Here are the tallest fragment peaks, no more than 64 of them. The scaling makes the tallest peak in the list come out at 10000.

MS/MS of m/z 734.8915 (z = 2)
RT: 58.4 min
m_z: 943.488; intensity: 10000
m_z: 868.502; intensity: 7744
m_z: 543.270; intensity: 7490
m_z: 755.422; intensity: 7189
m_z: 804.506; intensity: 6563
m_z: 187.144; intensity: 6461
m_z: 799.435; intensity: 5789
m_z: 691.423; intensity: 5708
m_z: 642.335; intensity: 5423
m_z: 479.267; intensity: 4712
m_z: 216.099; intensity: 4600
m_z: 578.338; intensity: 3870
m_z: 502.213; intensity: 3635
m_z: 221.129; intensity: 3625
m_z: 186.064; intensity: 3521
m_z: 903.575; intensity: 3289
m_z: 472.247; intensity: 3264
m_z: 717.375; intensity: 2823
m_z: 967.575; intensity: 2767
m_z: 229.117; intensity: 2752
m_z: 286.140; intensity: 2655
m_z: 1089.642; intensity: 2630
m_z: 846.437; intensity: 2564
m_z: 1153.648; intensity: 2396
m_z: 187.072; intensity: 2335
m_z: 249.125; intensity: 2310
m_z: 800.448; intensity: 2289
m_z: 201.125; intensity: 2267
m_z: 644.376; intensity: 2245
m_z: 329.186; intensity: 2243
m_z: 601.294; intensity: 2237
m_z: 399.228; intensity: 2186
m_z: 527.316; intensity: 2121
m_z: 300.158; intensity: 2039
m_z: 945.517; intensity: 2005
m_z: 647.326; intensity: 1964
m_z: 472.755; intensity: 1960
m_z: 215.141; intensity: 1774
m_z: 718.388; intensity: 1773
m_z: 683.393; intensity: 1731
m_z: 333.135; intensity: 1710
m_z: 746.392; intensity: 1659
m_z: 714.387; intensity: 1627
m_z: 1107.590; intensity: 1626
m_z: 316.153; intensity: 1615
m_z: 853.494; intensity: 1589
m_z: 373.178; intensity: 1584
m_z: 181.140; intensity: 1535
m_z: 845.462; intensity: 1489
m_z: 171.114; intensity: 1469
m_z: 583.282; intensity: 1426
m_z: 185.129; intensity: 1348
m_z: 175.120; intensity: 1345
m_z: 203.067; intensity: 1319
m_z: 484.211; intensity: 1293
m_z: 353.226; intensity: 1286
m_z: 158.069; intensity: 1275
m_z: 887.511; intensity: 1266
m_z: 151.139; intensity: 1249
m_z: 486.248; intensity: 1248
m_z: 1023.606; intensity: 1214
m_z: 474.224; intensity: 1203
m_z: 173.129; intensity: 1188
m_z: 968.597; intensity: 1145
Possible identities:
1. SDIGEVILVGGM[+15.9949]TR[+6.0201]: near certain
Theoretical neutral mass: 1467.7699 Da; Error: -1.0 ppm; Bonds covered: 10 of 13; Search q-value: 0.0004; Stretches of unproven order: S1-D2, G11-T13
Matched peaks: y1 (181.14); y4 (486.25); y5 (543.27); y6 (642.34); y7 (755.42); y8 (868.50); y9 (967.58); y11 (1153.65); b2 (203.07); b3 (316.15); b4 (373.18); b5 (502.21); b6 (601.29); y5-CH4SO (479.27); y6-CH4SO (578.34); y7-CH4SO (691.42); y8-CH4SO (804.51); y9-CH4SO (903.58); y11-CH4SO (1089.64); b5-H2O (484.21); b6-H2O (583.28); a5 (474.22); internal DIG (286.14); internal IGE (300.16); internal IGEV (399.23)

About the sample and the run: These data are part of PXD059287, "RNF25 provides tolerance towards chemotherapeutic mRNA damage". organism=Homo sapiens. The study asks how cells tolerate RNA damage caused by the chemotherapeutic nucleoside analogue azacytidine, and identifies RNF25 as a resistance factor and GCN1/GCN2 as mediators of the integrated stress response. Triple-SILAC-labelled HAP1 cells of different genotypes (control AAVS, RNF25, GCN1 or GCN2 knockout) were treated with cytidine or azacytidine for 4 hours. Labels were pooled, and ubiquitylome (diGly) and phosphoproteome enrichments were analysed. Sample conditions: strain: HAP1; material: cells; dose: 5 µM; time: 4 hours; extract: diGly (ubiquitin remnant) peptide enrichment. Proteolysis: trypsin. The spectra come from Q Exactive Plus, and fragmentation was by HCD.